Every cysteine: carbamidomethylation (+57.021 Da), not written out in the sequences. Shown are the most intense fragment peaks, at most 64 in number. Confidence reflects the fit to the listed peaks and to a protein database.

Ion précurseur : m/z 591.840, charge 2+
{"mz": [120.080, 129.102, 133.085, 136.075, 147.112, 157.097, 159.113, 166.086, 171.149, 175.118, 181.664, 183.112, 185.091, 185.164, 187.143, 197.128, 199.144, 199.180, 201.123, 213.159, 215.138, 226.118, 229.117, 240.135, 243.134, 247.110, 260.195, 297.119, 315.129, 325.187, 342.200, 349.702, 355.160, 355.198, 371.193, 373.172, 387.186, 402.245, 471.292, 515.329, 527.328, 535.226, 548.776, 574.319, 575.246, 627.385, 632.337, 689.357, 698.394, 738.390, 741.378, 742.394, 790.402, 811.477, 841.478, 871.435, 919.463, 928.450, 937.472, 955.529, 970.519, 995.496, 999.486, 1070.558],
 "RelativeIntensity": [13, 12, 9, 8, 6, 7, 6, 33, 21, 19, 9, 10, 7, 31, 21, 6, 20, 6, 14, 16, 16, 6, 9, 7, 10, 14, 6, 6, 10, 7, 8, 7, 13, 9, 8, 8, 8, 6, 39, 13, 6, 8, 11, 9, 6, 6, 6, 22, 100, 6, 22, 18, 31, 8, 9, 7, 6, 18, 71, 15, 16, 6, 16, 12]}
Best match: LVEVDGVPVQK, probability 90%
Chemical formula: C53H91N13O17; Calculated mass: 1181.6656 Da; Taxon: Mycobacterium tuberculosis; Neutral mass: 1181.665 Da
Assignments: y1-H2O (129.102), y1 (147.112), a2 (185.164), b2 (213.159), b3 (342.200), y4 (471.292), y6 (627.385), y8 (841.478), y9 (970.519)
Likely interfering peptide: VM[Oxidation]FTGGTEIGR, charge 2, m/z 592.29; its peaks: y1 (175.118), b2 (247.110), y6 (632.337), y7 (689.357), y8 (790.402), y9 (937.472)

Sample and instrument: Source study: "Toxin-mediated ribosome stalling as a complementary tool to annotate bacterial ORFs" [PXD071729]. The analysed material came from Mycobacterium tuberculosis H37Rv. The protease here was trypsin. The spectra were recorded on Orbitrap Eclipse.